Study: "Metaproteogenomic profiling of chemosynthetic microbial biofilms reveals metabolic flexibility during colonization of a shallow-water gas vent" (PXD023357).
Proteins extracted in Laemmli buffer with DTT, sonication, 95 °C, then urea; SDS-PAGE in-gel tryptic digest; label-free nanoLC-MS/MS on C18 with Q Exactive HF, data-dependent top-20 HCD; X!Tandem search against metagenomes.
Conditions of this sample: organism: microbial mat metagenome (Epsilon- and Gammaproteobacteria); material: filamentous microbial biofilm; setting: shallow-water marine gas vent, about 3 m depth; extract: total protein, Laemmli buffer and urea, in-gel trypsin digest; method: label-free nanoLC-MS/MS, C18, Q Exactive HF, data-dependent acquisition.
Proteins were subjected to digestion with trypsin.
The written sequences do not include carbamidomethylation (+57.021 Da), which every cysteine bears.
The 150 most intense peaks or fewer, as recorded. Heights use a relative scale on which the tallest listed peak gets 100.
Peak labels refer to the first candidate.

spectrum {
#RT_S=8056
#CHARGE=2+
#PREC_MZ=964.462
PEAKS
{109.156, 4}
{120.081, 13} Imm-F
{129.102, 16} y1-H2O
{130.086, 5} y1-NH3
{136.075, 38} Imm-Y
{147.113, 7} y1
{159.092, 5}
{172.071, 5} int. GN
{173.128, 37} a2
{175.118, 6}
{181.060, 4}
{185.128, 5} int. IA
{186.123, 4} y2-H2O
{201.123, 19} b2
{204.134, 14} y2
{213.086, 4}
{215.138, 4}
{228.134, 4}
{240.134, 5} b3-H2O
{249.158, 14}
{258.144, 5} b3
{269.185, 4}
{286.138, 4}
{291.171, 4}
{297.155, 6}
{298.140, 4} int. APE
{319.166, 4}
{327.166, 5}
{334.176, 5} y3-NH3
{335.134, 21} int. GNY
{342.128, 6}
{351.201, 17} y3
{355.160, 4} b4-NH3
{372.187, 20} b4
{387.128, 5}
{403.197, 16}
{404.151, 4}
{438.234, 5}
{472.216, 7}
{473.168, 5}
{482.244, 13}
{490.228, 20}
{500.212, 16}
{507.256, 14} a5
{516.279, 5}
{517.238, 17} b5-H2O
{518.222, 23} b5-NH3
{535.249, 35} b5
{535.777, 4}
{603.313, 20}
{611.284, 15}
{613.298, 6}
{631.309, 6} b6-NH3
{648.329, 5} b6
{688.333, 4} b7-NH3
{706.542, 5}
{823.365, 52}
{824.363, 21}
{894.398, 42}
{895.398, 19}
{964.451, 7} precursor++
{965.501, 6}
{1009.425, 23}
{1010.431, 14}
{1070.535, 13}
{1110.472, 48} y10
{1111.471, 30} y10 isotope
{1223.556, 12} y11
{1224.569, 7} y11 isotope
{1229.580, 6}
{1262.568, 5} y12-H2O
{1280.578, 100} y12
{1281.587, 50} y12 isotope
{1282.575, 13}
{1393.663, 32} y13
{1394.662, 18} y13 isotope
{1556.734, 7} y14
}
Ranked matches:
#1 SLGNYIGIADAPEEM(ox)FGK	possible, 50%
#2 SLGNYIGIADAP(ox)EEMFGK	possible, 50%
Measured neutral mass: 1926.909 Da